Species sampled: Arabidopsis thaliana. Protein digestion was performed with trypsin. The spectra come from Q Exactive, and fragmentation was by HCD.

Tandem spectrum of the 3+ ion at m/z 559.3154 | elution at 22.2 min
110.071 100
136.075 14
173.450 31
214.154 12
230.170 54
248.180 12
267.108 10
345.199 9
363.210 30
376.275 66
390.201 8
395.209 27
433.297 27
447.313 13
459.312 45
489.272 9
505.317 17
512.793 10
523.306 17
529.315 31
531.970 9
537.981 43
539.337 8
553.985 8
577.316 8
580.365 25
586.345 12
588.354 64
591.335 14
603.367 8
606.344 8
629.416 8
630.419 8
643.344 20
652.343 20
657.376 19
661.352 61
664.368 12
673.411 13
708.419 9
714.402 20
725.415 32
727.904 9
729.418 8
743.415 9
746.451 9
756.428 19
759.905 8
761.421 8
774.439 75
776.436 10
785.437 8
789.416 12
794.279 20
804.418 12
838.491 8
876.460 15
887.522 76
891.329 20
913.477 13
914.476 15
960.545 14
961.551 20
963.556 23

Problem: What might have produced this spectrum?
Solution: (+229.16)-C(+57.02)VATLLHEM(+15.99)K(+229.16), 99%

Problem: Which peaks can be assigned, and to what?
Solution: 110.071 -> immonium H, 887.522 -> b6, 774.439 -> b5, 376.275 -> y1, 588.354 -> y3-64, 661.352 -> b4, 230.170 -> cleaved tag, 459.312 -> y2-64, 537.981 -> prec-64^3, 725.415 -> y4-64, 363.210 -> y4-64^2, 395.209 -> y4^2, 652.343 -> y3, 643.344 -> b4-18, 756.428 -> b5-18, 523.306 -> y2, 789.416 -> y4, 512.793 -> b7^2, 489.272 -> b2, 577.316 -> b8^2, 390.201 -> b1